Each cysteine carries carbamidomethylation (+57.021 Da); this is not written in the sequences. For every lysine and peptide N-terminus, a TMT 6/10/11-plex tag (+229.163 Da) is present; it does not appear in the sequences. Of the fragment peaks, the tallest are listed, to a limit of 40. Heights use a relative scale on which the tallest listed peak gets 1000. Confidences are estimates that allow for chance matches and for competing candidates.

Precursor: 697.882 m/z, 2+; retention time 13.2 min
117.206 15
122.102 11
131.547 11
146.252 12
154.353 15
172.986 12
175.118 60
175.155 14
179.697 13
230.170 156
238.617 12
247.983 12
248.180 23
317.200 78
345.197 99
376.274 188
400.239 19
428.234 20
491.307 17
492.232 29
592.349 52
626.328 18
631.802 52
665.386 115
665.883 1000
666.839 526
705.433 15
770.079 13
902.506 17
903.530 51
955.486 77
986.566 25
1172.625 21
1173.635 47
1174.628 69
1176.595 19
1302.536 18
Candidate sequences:
- DM[+15.9949]PTITDK - 99%
Calculated monoisotopic mass: 1393.7529 Da; Share of listed intensity explained: 61%; Protein: DNA-directed RNA polymerase subunit beta' (rpoC, A0A3T1CE65); Species: Qipengyuania flava; Measured neutral mass: 1393.749 Da; Stretches of unproven order: P3-T4
What each peak is: 230.170: cleaved tag, 317.200: a1, 345.197: b1, 376.274: y1, 428.234: b2-64, 491.307: y2, 492.232: b2, 592.349: y3, 665.883: prec-64^2, 705.433: y4, 903.530: y6, 955.486: b7-64, 986.566: y7-64

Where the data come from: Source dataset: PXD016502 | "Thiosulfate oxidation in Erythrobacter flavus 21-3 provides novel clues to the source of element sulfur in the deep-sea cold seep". The material is from Qipengyuania flava. Experimental condition: strain: 21-3; genome: CP032228; material: cells; genotype: wild type; medium: 2216E marine broth in artificial seawater. Proteolysis was carried out with trypsin. The instrument in this experiment was Q Exactive Plus; ions were fragmented by HCD.